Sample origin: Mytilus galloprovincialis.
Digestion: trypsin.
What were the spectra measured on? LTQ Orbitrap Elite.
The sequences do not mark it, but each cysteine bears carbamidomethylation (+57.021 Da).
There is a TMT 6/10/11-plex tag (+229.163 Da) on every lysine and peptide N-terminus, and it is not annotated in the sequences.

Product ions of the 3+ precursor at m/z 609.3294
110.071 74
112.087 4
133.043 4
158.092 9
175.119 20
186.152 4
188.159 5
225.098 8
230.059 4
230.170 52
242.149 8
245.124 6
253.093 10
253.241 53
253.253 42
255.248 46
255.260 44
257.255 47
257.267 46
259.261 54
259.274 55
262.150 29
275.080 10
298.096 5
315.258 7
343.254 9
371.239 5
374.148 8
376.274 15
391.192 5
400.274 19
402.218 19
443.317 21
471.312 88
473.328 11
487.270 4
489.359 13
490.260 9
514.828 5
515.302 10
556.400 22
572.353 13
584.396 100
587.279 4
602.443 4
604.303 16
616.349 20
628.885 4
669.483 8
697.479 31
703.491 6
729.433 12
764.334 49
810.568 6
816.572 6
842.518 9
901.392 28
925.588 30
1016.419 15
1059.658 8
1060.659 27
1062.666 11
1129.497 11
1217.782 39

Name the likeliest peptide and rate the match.
* LGALILDHCNVESR (0.99)

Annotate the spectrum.
110.071 imm. H; 112.087 imm. R-NH3; 133.043 imm. C(cam); 158.092 y1-NH3; 175.119 y1; 225.098 int. DH-CO; 230.170 tag ion; 242.149 int. GAL; 245.124 y2-NH3; 253.093 int. DH; 262.150 y2; 275.080 int. CN; 298.096 int. HC; 315.258 a1; 343.254 b1; 374.148 int. CNV; 391.192 y3; 400.274 b2; 443.317 a3; 471.312 b3; 490.260 y4; 556.400 a4; 584.396 b4; 587.279 y5-NH3; 604.303 y5; 669.483 a5; 697.479 b5; 764.334 y6; 810.568 b6; 901.392 y7; 925.588 b7; 1016.419 y8; 1129.497 y9

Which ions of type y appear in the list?
y1, y2, y3, y4, y5, y6, y7, y8 and y9.